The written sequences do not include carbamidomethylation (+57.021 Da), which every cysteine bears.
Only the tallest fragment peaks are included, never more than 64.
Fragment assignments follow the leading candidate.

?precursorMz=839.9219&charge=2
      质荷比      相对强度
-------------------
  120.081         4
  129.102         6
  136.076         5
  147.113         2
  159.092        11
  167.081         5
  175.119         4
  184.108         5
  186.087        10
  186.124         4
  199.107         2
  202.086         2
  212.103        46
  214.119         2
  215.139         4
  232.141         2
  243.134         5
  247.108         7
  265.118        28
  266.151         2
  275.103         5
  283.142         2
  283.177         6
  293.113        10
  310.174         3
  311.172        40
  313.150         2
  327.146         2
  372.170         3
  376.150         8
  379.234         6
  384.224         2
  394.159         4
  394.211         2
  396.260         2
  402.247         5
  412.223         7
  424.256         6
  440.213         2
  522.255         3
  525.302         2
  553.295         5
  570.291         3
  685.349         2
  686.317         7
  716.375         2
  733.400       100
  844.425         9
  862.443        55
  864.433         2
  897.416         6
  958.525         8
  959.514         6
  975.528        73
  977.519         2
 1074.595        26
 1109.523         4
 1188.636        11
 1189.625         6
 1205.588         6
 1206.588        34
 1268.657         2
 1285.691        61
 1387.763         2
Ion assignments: 175.119 is y(1) | 232.141 is y(2) | 402.247 is y(4) | 733.400 is y(7) | 862.443 is y(8) | 975.528 is y(9) | 1074.595 is y(10) | 1188.636 is y(11) | 1285.691 is y(12) | 293.113 is b(2) | 394.159 is b(3) | 716.375 is y(7)-NH3 | 844.425 is y(8)-H2O | 1268.657 is y(12)-NH3 | 275.103 is b(2)-H2O | 376.150 is b(3)-H2O | 686.317 is b(6)-H2O | 265.118 is a(2) | 184.108 is int(PN-CO) | 186.124 is int(NV-CO) | 199.107 is int(TP) | 212.103 is int(PN) | 214.119 is int(NV) | 215.139 is int(IE-CO) | 243.134 is int(IE) | 311.172 is int(PNV) | 313.150 is int(TPN) | 412.223 is int(TPNV) | 424.256 is int(PNVI) | 553.295 is int(PNVIE) | 120.081 is Imm-F | 136.076 is Imm-Y
ID: EYTPNVIEPSFGIGR
Certainty: 99%
Other possibilities: nothing close
Cleavages seen: 10 of 14
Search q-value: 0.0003
Measured neutral mass: 1677.829 Da
Residues whose order the peaks leave open: E1-Y2, P9-F11, G12-I13

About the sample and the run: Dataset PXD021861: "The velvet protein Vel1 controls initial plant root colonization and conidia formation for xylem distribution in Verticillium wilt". Derived from Verticillium dahliae JR2. Sample conditions: strain: JR2; material: mycelium; medium: potato dextrose medium; time: 72 h growth; extract: GFP-Trap affinity pull-down. Enzyme: trypsin. Instrument | Q Exactive HF. Fragment m/z values are singly charged equivalents where a charge could be assigned, and as recorded otherwise.